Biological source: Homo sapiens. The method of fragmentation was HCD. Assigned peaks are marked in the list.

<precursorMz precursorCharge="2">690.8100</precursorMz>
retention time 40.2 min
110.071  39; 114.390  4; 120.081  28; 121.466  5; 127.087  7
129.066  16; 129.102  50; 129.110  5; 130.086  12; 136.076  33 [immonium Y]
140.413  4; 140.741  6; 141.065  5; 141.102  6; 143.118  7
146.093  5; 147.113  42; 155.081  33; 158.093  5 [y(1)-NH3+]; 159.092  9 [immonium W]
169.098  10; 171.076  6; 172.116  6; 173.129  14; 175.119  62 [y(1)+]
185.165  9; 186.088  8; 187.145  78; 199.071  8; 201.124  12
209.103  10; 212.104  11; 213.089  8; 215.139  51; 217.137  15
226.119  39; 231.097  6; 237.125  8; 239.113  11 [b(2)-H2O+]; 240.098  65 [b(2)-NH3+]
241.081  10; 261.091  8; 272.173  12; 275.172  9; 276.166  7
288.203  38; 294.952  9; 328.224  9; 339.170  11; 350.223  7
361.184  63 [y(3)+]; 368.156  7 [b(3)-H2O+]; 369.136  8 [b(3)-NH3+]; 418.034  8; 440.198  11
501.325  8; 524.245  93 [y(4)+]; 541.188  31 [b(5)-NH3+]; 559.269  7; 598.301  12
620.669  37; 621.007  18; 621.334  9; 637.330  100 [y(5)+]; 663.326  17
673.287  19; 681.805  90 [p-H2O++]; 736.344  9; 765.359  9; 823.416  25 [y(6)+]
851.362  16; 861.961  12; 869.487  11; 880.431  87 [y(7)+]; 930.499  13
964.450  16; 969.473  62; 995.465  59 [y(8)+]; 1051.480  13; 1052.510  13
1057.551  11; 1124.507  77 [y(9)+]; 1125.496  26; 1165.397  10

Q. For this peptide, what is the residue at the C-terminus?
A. It is arginine (R).

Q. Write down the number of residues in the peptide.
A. Length: 11 residues.

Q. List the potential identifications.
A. QQEDGWLYGER
Posterior probability: 0.90

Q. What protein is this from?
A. Rho guanine nucleotide exchange factor 16 (ARHGEF16, Q5VV41), residues 660 to 670.

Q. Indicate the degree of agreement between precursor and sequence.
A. The deviation from the calculated m/z of 690.8126 is -3.7 ppm.

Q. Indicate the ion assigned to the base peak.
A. Ion y(5)+ is the peak at m/z 637.330: the last 5 residues (LYGER), charge 1+.

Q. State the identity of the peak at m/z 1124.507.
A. At m/z 1124.507: y(9)+, corresponding to the last 9 residues (EDGWLYGER), charge 1+.